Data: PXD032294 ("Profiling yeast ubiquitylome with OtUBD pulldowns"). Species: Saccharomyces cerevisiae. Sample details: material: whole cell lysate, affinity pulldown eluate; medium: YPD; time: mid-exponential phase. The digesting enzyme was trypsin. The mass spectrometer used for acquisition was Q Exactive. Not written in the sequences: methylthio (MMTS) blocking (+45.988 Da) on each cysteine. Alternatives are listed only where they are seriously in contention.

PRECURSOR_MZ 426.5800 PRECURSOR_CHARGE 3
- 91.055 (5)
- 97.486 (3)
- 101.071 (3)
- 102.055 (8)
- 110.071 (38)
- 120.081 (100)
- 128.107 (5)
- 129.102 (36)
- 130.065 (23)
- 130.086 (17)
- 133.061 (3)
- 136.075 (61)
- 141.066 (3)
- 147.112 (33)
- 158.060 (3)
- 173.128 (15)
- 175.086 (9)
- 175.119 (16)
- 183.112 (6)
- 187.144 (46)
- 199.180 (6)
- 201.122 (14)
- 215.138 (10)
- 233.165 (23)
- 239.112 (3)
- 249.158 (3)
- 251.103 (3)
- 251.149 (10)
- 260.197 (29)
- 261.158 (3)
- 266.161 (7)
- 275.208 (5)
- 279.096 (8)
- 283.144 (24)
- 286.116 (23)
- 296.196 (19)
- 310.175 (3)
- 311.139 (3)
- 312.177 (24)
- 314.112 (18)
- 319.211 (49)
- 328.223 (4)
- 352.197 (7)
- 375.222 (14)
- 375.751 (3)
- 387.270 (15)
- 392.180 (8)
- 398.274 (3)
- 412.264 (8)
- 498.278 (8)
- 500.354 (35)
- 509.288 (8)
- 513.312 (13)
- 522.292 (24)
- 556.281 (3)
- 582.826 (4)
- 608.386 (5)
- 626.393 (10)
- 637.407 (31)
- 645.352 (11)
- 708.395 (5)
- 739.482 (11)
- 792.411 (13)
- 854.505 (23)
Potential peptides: {"IFYDLLTHKK": 0.99}
PTMs: none | Calculated monoisotopic mass: 1276.7180 Da | Share of listed intensity explained: 42% | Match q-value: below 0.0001 | Species: Saccharomyces cerevisiae | Residues the ladder does not order: none
Explained peaks: imm H = 110.071, imm F = 120.081, y_1-H2O = 129.102, y_1-NH3 = 130.086, imm Y = 136.075, y_1 = 147.112, a_2 = 233.165, b_2 = 261.158, y_2 = 275.208, LLT internal = 328.223, LTH internal = 352.197, YDL internal = 392.180, y_3 = 412.264, y_8²⁺ = 509.288, y_4 = 513.312, y_9²⁺ = 582.826, y_5-H2O = 608.386, y_5 = 626.393, y_6 = 739.482, y_7 = 854.505